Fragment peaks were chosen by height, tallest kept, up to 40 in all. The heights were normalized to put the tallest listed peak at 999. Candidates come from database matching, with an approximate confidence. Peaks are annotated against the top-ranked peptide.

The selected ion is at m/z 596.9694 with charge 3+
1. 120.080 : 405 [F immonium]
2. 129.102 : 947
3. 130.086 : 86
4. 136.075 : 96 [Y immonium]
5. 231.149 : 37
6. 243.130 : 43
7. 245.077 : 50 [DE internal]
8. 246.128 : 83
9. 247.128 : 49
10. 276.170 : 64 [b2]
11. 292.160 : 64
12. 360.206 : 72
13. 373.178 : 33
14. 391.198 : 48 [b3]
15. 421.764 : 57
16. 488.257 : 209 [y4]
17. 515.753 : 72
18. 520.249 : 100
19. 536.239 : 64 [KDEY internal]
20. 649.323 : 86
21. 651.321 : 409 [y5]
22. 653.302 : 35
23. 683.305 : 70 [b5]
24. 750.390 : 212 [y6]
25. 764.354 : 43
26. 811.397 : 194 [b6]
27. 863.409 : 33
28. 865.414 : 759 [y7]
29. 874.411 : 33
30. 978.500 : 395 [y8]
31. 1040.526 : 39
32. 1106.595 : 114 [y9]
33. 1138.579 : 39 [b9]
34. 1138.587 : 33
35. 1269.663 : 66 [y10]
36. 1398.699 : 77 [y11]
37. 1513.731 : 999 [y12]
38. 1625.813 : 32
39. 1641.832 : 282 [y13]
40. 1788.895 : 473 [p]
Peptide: FKDEYKIDVYQNAR
Chance of being right: 0.99
Also possible: none
Calculated monoisotopic mass: 1787.8842 Da
Precursor error: +1.2 ppm
Explained intensity: 72%
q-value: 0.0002
Protein's organism: Cucumis melo
Stretches of unproven order: Q11-R14

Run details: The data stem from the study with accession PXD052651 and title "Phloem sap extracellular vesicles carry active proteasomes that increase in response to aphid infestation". The biological source of the sample is Cucumis melo var. momordica. Experimental condition: material: phloem sap extracellular vesicles. Proteolysis was carried out with trypsin. Instrument = TripleTOF 5600.